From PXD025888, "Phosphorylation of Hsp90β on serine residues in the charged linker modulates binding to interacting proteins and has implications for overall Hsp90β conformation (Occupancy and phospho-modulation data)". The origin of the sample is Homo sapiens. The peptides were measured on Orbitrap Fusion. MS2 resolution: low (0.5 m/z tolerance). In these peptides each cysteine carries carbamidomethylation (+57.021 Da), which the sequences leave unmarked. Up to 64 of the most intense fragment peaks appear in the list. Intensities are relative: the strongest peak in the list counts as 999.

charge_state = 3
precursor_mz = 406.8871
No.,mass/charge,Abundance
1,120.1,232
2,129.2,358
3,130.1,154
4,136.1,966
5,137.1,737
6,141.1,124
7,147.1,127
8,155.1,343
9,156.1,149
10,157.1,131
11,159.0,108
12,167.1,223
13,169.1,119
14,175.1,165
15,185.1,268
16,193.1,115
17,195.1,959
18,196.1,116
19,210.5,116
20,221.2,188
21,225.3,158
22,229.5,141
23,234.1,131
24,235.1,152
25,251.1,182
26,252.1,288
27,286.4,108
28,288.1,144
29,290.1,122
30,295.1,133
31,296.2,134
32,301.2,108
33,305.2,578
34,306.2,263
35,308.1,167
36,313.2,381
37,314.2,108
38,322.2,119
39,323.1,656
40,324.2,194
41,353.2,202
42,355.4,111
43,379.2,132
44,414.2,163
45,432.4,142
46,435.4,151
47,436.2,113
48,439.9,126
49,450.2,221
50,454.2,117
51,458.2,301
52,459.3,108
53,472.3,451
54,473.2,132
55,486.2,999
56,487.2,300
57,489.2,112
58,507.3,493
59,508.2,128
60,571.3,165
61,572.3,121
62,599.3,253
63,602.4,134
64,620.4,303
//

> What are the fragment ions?
y1: 155.1
y3: 313.2
y4: 450.2
y5: 507.3
y6: 620.4
b2: 195.1
b3: 323.1
b4: 486.2
b5: 599.3
y3-NH3: 296.2
b3-H2O: 305.2
a2: 167.1
immonium Y: 136.1
b4 isotope: 487.2
y5 isotope: 508.2

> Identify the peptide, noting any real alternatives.
HGQYLIGHGTK(+8.01)
Confidence: almost certain
Also possible: none close

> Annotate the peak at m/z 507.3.
At m/z 507.3 the ion is y5, which denotes the last 5 residues (GHGTK), charge 1+.

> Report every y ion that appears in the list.
y1, y3, y4, y5 and y6.

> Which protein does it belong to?
Ephrin type-B receptor 4 (EPHB4, P54760), residues 578 to 588.

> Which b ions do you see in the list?
b2, b3, b4 and b5.